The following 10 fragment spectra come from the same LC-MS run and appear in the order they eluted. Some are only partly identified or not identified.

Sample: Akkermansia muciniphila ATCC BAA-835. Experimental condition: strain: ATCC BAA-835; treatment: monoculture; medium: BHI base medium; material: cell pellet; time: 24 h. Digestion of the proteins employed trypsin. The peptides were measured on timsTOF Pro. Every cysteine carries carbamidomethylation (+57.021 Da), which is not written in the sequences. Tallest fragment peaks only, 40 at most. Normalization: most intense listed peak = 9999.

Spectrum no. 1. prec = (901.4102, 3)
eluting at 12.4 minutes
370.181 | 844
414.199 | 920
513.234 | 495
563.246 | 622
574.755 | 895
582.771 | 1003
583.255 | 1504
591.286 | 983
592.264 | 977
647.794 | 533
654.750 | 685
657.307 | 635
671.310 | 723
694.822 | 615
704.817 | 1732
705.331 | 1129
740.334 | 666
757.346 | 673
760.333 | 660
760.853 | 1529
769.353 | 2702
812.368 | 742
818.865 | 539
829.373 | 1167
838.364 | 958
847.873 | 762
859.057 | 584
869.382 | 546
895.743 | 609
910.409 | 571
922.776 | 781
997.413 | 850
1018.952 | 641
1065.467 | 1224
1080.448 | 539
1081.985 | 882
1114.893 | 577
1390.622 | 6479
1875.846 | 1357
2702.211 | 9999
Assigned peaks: none made
Ranking: no peptide assigned

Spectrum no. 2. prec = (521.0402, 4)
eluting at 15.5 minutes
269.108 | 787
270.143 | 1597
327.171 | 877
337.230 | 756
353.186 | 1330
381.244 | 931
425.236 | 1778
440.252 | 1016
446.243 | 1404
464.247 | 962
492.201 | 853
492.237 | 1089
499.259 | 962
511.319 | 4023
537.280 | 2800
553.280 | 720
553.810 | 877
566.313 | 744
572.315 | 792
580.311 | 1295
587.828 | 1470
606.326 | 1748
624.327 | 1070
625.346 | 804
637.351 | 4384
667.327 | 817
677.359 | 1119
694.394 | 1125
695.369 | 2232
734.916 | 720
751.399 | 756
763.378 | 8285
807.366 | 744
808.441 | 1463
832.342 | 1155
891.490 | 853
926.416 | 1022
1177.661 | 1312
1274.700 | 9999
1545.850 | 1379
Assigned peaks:
* 763.378 = y6
* 637.351 = y11++
* 511.319 = int(PATLK)
* 537.280 = y4
* 695.369 = b8
* 425.236 = y11+++
* 606.326 = b7-H2O
* 270.143 = int(PAT)
* 808.441 = b9
* 446.243 = y7++
* 580.311 = y10-NH3++
* 677.359 = b8-H2O
* 624.327 = b7
* 891.490 = y7
Ranking:
* APSIPASALPATLKPEPHQR [0.90]
Bonds covered: 6 of 19; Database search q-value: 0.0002; Protein's organism: Akkermansia muciniphila

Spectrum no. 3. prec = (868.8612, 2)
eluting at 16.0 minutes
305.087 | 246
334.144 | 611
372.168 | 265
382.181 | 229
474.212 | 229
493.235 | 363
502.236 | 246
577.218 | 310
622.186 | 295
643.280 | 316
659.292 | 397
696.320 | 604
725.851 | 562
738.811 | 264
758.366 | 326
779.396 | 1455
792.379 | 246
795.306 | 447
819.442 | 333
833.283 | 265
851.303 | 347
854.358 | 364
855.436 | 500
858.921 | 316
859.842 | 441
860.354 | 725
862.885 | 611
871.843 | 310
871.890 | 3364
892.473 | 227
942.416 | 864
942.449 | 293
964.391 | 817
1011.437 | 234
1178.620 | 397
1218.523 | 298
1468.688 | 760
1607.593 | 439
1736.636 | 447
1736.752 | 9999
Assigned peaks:
* 942.416 = y10
* 860.354 = precursor-NH3++
* 334.144 = b3
* 795.306 = b8
* 859.842 = precursor-H2O++
* 659.292 = y7
* 577.218 = b6
* 1011.437 = y11-H2O
Ranking:
* FGEADGMSPADGT(-18.01)GSQDL [0.15]
* FGEADGMSPADGTGS(-18.01)QDL [0.10]
* FGEADGMSPADGTGSQD(-18.01)L [0.10]
* FGEADGMSPAD(-18.01)GTGSQDL [0.05]
* none of these [0.60]

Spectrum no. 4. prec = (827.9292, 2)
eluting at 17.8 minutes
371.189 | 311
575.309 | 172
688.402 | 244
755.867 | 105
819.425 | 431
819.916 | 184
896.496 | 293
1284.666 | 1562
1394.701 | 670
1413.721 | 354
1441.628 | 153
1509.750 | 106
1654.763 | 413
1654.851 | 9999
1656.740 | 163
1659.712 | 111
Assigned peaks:
* 1654.851 = precursor
* 1284.666 = y11
* 1394.701 = y12-H2O
* 819.425 = precursor-NH3++
* 371.189 = b3
* 896.496 = y8
* 688.402 = y6
* 575.309 = y5
Ranking:
* LEQPTW(+3.99)HALAESLR [0.40]
* none of these [0.60]

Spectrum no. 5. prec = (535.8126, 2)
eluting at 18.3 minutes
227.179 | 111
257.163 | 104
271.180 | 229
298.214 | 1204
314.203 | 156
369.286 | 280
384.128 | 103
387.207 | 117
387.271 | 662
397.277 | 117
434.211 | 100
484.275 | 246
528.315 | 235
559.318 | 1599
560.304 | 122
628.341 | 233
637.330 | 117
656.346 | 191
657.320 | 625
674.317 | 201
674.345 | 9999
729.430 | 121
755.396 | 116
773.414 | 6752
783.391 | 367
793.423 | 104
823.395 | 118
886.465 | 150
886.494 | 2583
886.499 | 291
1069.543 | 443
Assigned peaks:
* 674.345 = y6
* 773.414 = y7
* 559.318 = y5
* 298.214 = b3
* 387.271 = y3
* 657.320 = y6-NH3
* 886.499 = y8
* 369.286 = a4
* 387.207 = y7++
* 397.277 = b4
* 755.396 = y7-H2O
Ranking:
* ALLVN(+0.98)GDVLR [0.98]
Bonds covered: 5 of 9; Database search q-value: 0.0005; Protein's organism: Akkermansia muciniphila

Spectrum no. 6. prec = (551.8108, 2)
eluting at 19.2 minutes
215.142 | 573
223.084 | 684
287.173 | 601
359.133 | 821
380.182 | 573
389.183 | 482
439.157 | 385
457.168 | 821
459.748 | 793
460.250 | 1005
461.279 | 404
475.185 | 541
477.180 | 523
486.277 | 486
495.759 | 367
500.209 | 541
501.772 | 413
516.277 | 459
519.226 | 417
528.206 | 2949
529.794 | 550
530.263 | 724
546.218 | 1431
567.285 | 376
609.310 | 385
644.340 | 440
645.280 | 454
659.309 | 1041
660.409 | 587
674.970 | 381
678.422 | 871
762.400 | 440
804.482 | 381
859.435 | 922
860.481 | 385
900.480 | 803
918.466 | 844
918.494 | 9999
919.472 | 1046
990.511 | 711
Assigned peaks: none made
Ranking: no confident match

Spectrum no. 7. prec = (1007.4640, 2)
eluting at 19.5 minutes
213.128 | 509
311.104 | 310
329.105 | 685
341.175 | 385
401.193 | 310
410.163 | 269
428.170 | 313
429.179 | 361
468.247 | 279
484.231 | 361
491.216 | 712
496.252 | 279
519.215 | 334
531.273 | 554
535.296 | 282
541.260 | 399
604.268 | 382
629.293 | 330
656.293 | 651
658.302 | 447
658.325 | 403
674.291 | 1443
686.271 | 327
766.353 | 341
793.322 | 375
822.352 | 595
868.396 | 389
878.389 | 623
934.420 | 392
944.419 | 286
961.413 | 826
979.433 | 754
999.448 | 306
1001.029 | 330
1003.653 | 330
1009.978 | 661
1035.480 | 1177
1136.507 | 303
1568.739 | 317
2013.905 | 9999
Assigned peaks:
* 2013.905 = precursor
* 674.291 = b7
* 1035.480 = y9
* 961.413 = b10-H2O
* 979.433 = b10
* 491.216 = y4
* 329.105 = b4-H2O
* 656.293 = b7-H2O
* 878.389 = b9
* 541.260 = b6-H2O
* 766.353 = y6
* 1568.739 = y14
* 428.170 = b5-H2O
Ranking:
* SDGSVLDFGTPATFQDNSR [0.90]
Bonds covered: 6 of 18; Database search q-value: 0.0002; Protein's organism: Akkermansia muciniphila

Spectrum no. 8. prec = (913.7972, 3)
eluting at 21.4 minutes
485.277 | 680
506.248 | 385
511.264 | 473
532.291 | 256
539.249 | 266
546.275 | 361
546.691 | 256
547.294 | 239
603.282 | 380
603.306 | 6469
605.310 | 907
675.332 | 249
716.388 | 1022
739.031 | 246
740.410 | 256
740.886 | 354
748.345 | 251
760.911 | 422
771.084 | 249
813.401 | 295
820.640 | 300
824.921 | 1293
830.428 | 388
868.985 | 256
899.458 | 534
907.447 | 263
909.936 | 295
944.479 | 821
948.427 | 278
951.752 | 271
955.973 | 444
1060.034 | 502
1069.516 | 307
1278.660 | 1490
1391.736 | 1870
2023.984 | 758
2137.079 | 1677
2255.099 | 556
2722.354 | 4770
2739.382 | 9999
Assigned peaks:
* 2739.382 = precursor
* 603.306 = y5
* 1391.736 = b13
* 2137.079 = b19
* 1278.660 = b12
* 824.921 = b15++
* 716.388 = y6
* 944.479 = y8
* 2023.984 = b18
* 485.277 = b4
* 2255.099 = y20
* 899.458 = y15-H2O++
* 1060.034 = b19-H2O++
* 511.264 = b10++
* 830.428 = y7
* 506.248 = y4
* 546.275 = y9++
* 813.401 = y7-NH3
* 907.447 = b9-NH3
* 740.410 = b7
Ranking:
* RQSLPASPSPAWIQEFNNLPETTR [0.90]
Bonds covered: 11 of 23; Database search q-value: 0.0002; Protein's organism: Akkermansia muciniphila

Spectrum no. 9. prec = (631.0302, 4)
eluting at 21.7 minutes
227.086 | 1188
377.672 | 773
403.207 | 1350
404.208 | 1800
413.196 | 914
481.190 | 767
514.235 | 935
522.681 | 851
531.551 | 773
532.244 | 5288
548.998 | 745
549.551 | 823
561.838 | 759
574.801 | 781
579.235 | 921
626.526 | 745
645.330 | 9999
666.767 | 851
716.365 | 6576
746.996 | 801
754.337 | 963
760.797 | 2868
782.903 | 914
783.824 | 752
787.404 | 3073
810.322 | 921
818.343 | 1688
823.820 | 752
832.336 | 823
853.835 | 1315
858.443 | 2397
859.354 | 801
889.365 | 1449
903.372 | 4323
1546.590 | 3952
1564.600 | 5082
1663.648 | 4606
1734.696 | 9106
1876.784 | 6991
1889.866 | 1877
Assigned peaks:
* 645.330 = y5
* 1734.696 = b17
* 1876.784 = b19
* 716.365 = y6
* 532.244 = y4
* 1564.600 = b15
* 1663.648 = b16
* 1546.590 = b15-H2O
* 787.404 = y7
* 858.443 = y8
* 403.207 = y3
* 514.235 = y4-H2O
* 626.526 = precursor-H2O++++
Ranking:
* GIDGPMSGYNGNVYTVAAALENNR with a calcium ion in place of two protons (+37.947 Da); the site is not settled [0.40]
* none of these [0.60]

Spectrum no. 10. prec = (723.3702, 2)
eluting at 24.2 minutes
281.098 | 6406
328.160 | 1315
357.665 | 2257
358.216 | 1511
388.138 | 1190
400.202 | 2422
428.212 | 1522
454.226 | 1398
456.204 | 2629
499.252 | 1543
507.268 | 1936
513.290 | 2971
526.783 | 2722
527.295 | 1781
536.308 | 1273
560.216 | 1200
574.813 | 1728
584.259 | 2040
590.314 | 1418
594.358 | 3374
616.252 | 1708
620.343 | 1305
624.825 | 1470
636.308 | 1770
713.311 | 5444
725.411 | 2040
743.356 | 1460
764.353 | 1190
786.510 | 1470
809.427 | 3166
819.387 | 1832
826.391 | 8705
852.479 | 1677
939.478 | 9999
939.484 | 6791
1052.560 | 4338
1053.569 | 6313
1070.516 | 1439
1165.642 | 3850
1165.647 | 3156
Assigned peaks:
* 939.478 = b8
* 281.098 = y2
* 713.311 = int(PETQQE)
* 1052.560 = b9
* 1165.647 = b10
* 507.268 = y4
* 636.308 = y5
* 499.252 = int(QQEL)
* 358.216 = int(LLM)
* 536.308 = b5-H2O
Ranking:
* LLPETQQELLMM [0.85]
* none of these [0.15]
Bonds covered: 4 of 11; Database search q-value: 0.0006; Protein's organism: Akkermansia muciniphila